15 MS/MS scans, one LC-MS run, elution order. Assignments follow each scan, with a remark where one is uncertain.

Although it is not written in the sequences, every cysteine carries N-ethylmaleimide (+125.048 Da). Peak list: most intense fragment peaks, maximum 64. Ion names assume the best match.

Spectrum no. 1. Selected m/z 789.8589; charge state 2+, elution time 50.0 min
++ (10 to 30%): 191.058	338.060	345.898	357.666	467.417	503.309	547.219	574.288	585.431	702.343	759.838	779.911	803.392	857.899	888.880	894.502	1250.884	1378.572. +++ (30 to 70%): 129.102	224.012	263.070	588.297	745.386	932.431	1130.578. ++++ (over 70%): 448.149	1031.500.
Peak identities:
129.102  y1-H2O
263.070  b2
448.149  b4
547.219  b5
588.297  y5
702.343  y6
803.392  y7
932.431  y8
1031.500  y9
1130.578  y10
Sequences that fit:
* M[+15.9949]DNAVVETNPQTDK via the M+1 peak: 0.99
Calculated mass: 1576.7039 Da
Precursor neutral mass: 1577.703 Da (M+1 peak)

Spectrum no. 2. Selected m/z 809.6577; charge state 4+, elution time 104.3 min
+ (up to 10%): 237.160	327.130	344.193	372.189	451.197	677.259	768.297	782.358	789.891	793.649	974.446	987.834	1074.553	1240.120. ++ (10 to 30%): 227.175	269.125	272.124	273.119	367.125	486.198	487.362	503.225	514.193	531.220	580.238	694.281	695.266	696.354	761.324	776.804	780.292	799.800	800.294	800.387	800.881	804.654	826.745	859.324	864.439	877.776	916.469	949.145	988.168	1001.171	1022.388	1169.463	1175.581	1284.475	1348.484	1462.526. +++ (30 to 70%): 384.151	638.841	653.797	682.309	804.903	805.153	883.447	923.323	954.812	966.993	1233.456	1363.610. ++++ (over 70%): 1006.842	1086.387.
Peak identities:
272.124  internal-GVD
273.119  b3
344.193  a4
372.189  b4
487.362  y4
638.841  y11^2
696.354  y12^2
804.654  precursor-H2O^4
804.903  precursor-NH3^4
805.153  precursor-NH3^4 M+1
826.745  y22^3
864.439  y23^3
883.447  y24^3
916.469  y25^3
954.812  y26^3
966.993  y17^2
987.834  y27^3
988.168  y27^3 M+1
1006.842  y28^3
1074.553  y19^2
1175.581  y21^2
Sequences that fit:
* NTGVDVGLQSDSKPETTLN[+0.9840]DKQDSTDLKVK via the M+2 peak: 0.50
* something else: 0.50
Precursor neutral mass: 3234.602 Da (M+2 peak)

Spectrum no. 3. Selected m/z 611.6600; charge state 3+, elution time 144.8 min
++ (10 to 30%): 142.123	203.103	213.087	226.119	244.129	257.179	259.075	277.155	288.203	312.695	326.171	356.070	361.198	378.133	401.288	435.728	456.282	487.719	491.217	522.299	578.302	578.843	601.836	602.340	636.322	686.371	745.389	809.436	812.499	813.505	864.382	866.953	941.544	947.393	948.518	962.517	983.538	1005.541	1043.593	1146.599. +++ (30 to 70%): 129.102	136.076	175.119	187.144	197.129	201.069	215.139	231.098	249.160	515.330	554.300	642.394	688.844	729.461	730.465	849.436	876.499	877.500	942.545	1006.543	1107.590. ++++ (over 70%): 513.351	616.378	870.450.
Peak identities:
129.102  y1-H2O
136.076  immonium Y
257.179  y4^2
312.695  y5-H2O^2
326.171  b3-NH3
435.728  y6^2
456.282  b4
513.351  y4
578.302  y13^3
642.394  y5
686.371  b6
688.844  y10^2
745.389  y11^2
809.436  y12^2
849.436  b7
866.953  y13^2
870.450  y6
962.517  b8
983.538  y7
1146.599  y8
Sequences that fit:
* VDKITEYLCEPLRK via the M+1 peak: 0.99
Calculated mass: 1830.9550 Da
Precursor neutral mass: 1831.958 Da (M+1 peak)

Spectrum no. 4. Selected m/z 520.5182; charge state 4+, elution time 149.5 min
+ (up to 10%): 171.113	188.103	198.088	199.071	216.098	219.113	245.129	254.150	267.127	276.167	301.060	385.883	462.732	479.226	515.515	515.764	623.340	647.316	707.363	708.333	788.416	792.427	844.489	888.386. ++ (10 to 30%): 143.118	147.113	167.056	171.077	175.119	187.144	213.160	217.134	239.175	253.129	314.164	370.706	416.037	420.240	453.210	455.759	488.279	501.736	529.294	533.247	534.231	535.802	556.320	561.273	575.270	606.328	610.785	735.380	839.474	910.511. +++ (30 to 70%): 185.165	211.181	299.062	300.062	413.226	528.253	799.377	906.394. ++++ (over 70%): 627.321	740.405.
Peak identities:
143.118  internal-AV-CO
171.113  internal-AV
175.119  y1
185.165  internal-VL-CO
188.103  a2
198.088  b2-H2O
199.071  b2-NH3
213.160  internal-VL
216.098  b2
217.134  internal-PF-CO
219.113  internal-FA
245.129  internal-PF
267.127  b5-H2O^2
276.167  y2
314.164  y5^2
370.706  y6^2
413.226  y3
420.240  y7^2
453.210  b9-H2O^2
455.759  y8^2
501.736  b10-H2O^2
515.515  precursor-H2O^4
515.764  precursor-NH3^4
528.253  y4
529.294  y9^2
533.247  b5-H2O
534.231  b5-NH3
575.270  b11-H2O^2
606.328  y11^2
610.785  b12-H2O^2
627.321  y5
647.316  b6-NH3
707.363  y13^2
740.405  y6
839.474  y7
906.394  b9-NH3
910.511  y8
Sequences that fit:
* QSPTHLSDGPFAVLVDHTR via the M+2 peak: 0.99
Calculated mass: 2076.0389 Da
Precursor neutral mass: 2078.044 Da (M+2 peak)

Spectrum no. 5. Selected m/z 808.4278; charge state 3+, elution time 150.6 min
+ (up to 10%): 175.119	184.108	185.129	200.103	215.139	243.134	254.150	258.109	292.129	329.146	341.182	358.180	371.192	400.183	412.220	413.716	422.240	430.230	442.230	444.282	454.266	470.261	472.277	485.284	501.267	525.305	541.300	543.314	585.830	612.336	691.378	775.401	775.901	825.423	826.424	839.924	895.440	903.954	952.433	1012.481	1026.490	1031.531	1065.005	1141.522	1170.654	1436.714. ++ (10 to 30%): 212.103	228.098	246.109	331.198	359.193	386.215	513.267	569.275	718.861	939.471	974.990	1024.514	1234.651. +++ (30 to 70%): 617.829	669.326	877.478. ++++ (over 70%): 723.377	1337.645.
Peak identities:
175.119  y1
184.108  internal-PN-CO
185.129  internal-AI
200.103  internal-AQ
212.103  internal-PN
215.139  internal-EL-CO
228.098  b3-H2O
243.134  internal-EL
246.109  b3
258.109  internal-QE
329.146  internal-AQE
331.198  a4
341.182  b4-H2O
359.193  b4
371.192  internal-QEL
386.215  y3
400.183  internal-AAQE
442.230  internal-AQEL
444.282  a5
454.266  b5-H2O
470.261  internal-QELV
472.277  b5
485.284  y4
525.305  b6-H2O
543.314  b6
669.326  y12^2
718.861  y13^2
775.401  y14^2
775.901  y14^2 M+1
839.924  y15^2
939.471  y17^2
974.990  y18^2
1012.481  y9
1031.531  y19^2
1141.522  y10
1337.645  y12
1436.714  y13
Sequences that fit:
* SSAILAAQELVPVESSSHEVPNR via the M+3 peak: 0.90
Calculated mass: 2419.2343 Da
Precursor neutral mass: 2422.262 Da (M+3 peak)

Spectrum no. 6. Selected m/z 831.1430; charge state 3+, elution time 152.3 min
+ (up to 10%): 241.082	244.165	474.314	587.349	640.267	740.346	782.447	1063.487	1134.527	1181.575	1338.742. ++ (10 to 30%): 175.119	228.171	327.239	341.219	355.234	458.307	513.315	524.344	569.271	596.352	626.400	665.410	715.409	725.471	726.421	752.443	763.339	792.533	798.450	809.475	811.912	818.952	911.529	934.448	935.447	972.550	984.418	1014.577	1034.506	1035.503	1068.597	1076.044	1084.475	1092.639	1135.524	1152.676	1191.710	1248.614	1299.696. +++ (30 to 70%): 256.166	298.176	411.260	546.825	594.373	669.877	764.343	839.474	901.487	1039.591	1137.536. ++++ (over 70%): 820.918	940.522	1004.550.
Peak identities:
228.171  a3
244.165  y2
256.166  b3
327.239  a4
341.219  y3
355.234  b4
546.825  b11^2
587.349  b12-H2O^2
594.373  y5
665.410  y6
669.877  b13^2
726.421  b14^2
752.443  y7
792.533  b8
809.475  precursor-CH4SO^3
839.474  y8
940.522  y9
972.550  y19-CH4SO^2
1004.550  y19^2
1039.591  y10
1068.597  y20^2
1092.639  b11
1152.676  y11
1191.710  b12
1338.742  b13
Sequences that fit:
* AAIVKPVIANDVM[+15.9949]LVTSSAPRPPK via the M+1 peak: 0.99
Calculated mass: 2489.4040 Da
Precursor neutral mass: 2490.407 Da (M+1 peak)

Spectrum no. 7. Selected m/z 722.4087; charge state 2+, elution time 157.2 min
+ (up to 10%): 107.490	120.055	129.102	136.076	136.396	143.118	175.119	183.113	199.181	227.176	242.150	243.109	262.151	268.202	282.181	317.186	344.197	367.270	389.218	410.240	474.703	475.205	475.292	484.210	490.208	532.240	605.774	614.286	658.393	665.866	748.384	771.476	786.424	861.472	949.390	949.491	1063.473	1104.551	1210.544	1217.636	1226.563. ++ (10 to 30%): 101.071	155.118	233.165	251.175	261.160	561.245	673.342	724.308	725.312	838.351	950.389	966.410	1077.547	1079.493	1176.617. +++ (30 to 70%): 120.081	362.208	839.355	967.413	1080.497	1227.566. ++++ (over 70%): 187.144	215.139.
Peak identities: none
Sequences that fit: not identified
Precursor neutral mass: 1442.803 Da

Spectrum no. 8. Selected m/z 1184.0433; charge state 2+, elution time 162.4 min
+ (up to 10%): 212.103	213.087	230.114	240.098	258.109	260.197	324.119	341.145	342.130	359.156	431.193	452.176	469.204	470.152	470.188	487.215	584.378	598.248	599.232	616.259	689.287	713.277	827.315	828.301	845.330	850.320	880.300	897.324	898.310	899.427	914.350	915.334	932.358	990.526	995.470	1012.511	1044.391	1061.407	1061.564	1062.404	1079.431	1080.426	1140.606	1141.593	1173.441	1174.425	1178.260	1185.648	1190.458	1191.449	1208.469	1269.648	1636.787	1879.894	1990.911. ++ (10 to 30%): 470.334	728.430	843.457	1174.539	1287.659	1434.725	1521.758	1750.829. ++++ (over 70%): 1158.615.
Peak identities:
212.103  b2-H2O
213.087  b2-NH3
230.114  b2
240.098  internal-EQ-H2O
258.109  internal-EQ
260.197  y2
341.145  b3-H2O
342.130  b3-NH3
359.156  b3
431.193  internal-PAFD
469.204  b4-H2O
470.188  b4-NH3
470.334  y4
487.215  b4
584.378  y5
598.248  b5-H2O
599.232  b5-NH3
616.259  b5
713.277  b6-NH3
728.430  y7
827.315  b7-H2O
828.301  b7-NH3
843.457  y8
845.330  b7
914.350  b8-H2O
915.334  b8-NH3
932.358  b8
990.526  y9
995.470  y18-H2O^2
1061.564  y10
1062.404  b9-NH3
1079.431  b9
1080.426  b9 M+1
1140.606  y11-H2O
1141.593  y11-NH3
1158.615  y11
1174.539  precursor-H2O^2
1190.458  b10-H2O
1191.449  b10-NH3
1208.469  b10
1269.648  y12-H2O
1287.659  y12
1434.725  y13
1521.758  y14
1636.787  y15
1750.829  y16
1990.911  y18-NH3
Sequences that fit:
* QTEQENDSFEPAFDGSNPILK via the M+1 peak: 0.99
Calculated mass: 2365.0710 Da
Precursor neutral mass: 2366.072 Da (M+1 peak)

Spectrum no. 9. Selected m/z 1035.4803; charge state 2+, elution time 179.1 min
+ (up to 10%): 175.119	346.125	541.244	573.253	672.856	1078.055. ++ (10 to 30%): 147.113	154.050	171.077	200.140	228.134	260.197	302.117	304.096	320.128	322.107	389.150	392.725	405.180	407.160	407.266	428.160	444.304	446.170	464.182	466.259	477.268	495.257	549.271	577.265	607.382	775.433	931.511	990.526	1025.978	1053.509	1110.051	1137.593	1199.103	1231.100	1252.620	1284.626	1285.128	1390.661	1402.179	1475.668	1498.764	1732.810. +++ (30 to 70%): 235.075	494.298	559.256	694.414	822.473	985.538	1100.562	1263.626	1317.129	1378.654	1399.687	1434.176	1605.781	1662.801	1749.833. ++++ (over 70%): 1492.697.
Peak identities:
147.113  y1
200.140  internal-LN-CO
228.134  internal-LN
235.075  internal-M[+15.9949]S
260.197  y2
302.117  b3-H2O
320.128  b3
389.150  b4-H2O
405.180  internal-M[+15.9949]SGL
407.160  b4
407.266  y3
446.170  b5-H2O
464.182  b5
477.268  y4-NH3
494.298  y4
549.271  a6
559.256  b6-H2O
577.265  b6
607.382  y5
694.414  y6
822.473  y7
985.538  y8
1025.978  precursor-H2O^2
1100.562  y9
1263.626  y10
1378.654  y11
1475.668  y12-NH3
1492.697  y12
1605.781  y13
1662.801  y14
1732.810  y15-NH3
1749.833  y15
Sequences that fit:
* ATM[+15.9949]SGLNDYDYQSLSFLK via the M+1 peak: 0.99
Calculated mass: 2067.9459 Da
Precursor neutral mass: 2068.946 Da (M+1 peak)

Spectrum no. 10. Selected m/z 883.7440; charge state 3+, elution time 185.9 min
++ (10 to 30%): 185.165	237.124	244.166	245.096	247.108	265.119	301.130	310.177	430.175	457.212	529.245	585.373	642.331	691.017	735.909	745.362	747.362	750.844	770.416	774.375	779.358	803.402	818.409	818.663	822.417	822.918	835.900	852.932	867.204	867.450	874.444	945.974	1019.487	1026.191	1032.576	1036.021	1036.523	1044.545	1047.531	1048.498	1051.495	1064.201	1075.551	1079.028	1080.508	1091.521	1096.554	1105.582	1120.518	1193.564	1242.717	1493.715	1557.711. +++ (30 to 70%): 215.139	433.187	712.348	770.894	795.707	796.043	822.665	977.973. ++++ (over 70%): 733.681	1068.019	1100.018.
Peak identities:
237.124  a2
247.108  b2-H2O
265.119  b2
310.177  y2
430.175  internal-PM[+15.9949]AN
433.187  b3-H2O
529.245  internal-PM[+15.9949]ANV
642.331  internal-PM[+15.9949]ANVL
733.681  y19^3
750.844  y12^2
779.358  y13^2
795.707  y20^3
796.043  y20^3 M+1
835.900  y14^2
977.973  y17^2
1019.487  y18-CH4SO^2
1051.495  y18^2
1068.019  y19-CH4SO^2
1100.018  y19^2
1557.711  y13
Sequences that fit:
* YTWPM[+15.9949]ANVLGPAM[+31.9898]HYDTVLMYK: 0.20
* YTWPM[+15.9949]ANVLGPAMHYDTVLM[+31.9898]YK: 0.15
* something else: 0.65
Precursor neutral mass: 2648.210 Da

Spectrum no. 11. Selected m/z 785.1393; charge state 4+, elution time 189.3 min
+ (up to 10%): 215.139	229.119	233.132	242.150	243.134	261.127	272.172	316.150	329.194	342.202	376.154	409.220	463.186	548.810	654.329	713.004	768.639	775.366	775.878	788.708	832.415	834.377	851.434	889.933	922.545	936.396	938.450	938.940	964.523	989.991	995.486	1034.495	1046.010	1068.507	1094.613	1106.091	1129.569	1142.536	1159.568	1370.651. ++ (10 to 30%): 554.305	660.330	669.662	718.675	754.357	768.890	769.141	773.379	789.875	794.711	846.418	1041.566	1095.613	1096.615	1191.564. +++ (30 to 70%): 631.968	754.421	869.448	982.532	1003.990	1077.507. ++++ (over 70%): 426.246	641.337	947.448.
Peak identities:
229.119  internal-DL
233.132  internal-LM[+15.9949]-CO
261.127  internal-LM[+15.9949]
272.172  y2
316.150  b3
329.194  y3
342.202  internal-LDL
376.154  internal-DLM[+15.9949]
409.220  y4-NH3
426.246  y4
463.186  internal-SDLM[+15.9949]
554.305  y5
631.968  b17^3
641.337  y6
669.662  b18^3
718.675  b19^3
754.357  b13^2
754.421  y7
768.639  precursor-CH4SO^4
768.890  precursor-CH4SO^4 M+1
769.141  precursor-CH4SO^4 M+2
789.875  b14^2
794.711  b21^3
834.377  b7
846.418  b15^2
851.434  y8-H2O
869.448  y8
889.933  b16^2
938.450  b17-H2O^2
938.940  b17-NH3^2
964.523  y9-H2O
982.532  y9
1003.990  b18^2
1034.495  b9
1068.507  b19-H2O^2
1077.507  b19^2
1129.569  y10
1191.564  b21^2
1370.651  b12
Sequences that fit:
* VSEAFHYLSHAQHAISDLM[+15.9949]LDLSQPGPR via the M+2 peak: 0.98
Calculated mass: 3134.5244 Da
Precursor neutral mass: 3136.528 Da (M+2 peak)

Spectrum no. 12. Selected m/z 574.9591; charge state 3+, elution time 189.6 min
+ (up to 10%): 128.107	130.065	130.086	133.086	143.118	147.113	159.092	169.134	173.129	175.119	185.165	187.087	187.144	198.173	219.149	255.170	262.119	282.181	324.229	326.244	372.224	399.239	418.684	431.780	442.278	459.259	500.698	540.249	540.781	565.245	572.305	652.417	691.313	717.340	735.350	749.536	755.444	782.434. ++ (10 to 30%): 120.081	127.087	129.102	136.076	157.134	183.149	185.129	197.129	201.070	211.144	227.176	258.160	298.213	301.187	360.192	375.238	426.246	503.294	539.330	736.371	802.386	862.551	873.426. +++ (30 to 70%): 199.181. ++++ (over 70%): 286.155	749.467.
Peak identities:
136.076  immonium Y
175.119  y1
503.294  y5
565.245  b6
717.340  b8-H2O
735.350  b8
802.386  y7
873.426  y8
Sequences that fit:
* YGAAMALGIACAGTGLR via the M+2 peak: 0.80
* something else: 0.20
Precursor neutral mass: 1721.855 Da (M+2 peak)

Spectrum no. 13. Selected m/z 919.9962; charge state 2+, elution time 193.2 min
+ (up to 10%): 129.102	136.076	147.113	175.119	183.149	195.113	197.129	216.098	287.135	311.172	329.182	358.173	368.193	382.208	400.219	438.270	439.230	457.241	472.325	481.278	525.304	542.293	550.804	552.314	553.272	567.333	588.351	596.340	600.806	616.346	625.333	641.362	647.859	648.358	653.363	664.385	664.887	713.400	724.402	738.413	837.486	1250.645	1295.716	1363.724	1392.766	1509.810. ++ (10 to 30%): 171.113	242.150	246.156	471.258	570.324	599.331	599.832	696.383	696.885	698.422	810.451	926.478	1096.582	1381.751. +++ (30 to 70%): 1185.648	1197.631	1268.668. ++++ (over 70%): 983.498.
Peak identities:
171.113  b2
175.119  y1
216.098  internal-SQ
242.150  b3
246.156  y2
287.135  internal-ASQ
311.172  b4-H2O
329.182  b4
358.173  internal-AASQ
400.219  internal-ASQL
439.230  b5-H2O
457.241  b5
472.325  y4
552.314  b6-H2O
570.324  b6
641.362  b7
698.422  y6
724.402  b8-H2O
837.486  b9-H2O
926.478  y7
983.498  y8
1096.582  y9
1197.631  y10
1268.668  y11
1381.751  y12
1509.810  y13
Sequences that fit:
* VAASQLATLGCPELIAR via the M+1 peak: 0.99
Calculated mass: 1836.9768 Da
Precursor neutral mass: 1837.978 Da (M+1 peak)

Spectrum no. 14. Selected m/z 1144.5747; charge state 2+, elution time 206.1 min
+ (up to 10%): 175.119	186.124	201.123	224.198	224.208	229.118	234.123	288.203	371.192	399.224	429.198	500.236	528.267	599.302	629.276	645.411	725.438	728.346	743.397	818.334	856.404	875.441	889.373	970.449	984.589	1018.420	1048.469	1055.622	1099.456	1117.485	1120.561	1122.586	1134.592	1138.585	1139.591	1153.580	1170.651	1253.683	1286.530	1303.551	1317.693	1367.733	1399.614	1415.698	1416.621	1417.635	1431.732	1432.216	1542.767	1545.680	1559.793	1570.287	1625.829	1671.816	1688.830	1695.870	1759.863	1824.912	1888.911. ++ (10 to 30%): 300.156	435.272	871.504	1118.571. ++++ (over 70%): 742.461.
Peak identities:
175.119  y1
201.123  a2
229.118  b2
288.203  y2
300.156  b3
371.192  internal-AVEA
399.224  b4
429.198  internal-VEAE
435.272  y3
528.267  b5
599.302  b6
645.411  y5
725.438  y6-NH3
728.346  b7
742.461  y6
856.404  b8
871.504  y7
970.449  b9
984.589  y8
1055.622  y9
1117.485  b10
1170.651  y10
1253.683  y11-CH4SO
1286.530  b12-NH3
1303.551  b12
1317.693  y11
1367.733  y12-CH4SO
1399.614  b13-NH3
1416.621  b13
1417.635  b13 M+1
1431.732  y12
1542.767  y13-NH3
1545.680  b14
1559.793  y13
1671.816  y14-NH3
1688.830  y14
1695.870  y15-CH4SO
1759.863  y15
1824.912  y16-CH4SO
1888.911  y16
Sequences that fit:
* DLAVEAEQNM[+15.9949]DAIEPPIFLR via the M+1 peak: 0.90
Calculated mass: 2286.1202 Da
Precursor neutral mass: 2287.135 Da (M+1 peak)

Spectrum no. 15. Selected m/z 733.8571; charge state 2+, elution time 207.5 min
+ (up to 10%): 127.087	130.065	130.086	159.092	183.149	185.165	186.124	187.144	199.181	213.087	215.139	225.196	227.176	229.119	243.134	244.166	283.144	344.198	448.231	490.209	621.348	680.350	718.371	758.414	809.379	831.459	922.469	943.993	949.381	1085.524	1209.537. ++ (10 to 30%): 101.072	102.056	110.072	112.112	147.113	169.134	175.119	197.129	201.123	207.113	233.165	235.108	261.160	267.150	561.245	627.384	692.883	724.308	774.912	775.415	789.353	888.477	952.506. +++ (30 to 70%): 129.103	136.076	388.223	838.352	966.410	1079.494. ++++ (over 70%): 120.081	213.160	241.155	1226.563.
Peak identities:
101.072  immonium Q
120.081  immonium F
136.076  immonium Y
175.119  y1
207.113  internal-YA-CO
213.160  a2
233.165  internal-LF-CO
235.108  internal-YA
241.155  b2
261.160  internal-LF
388.223  b3
490.209  y3
561.245  y4
724.308  y5
838.352  y6
949.381  y7-NH3
966.410  y7
1079.494  y8
1209.537  y9-NH3
1226.563  y9
Sequences that fit:
* [+26.0157]-TLFLQNYACSR: 0.70
* something else: 0.30
Precursor neutral mass: 1465.700 Da

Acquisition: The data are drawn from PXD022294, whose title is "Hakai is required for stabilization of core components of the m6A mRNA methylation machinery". The specimen is from Drosophila melanogaster. Experimental condition: strain: S2R+; material: cells; genotype: control knockdown (lacZ dsRNA). The protein sample was treated with trypsin for digestion. Spectra were acquired by HCD fragmentation; the instrument was Q Exactive Plus.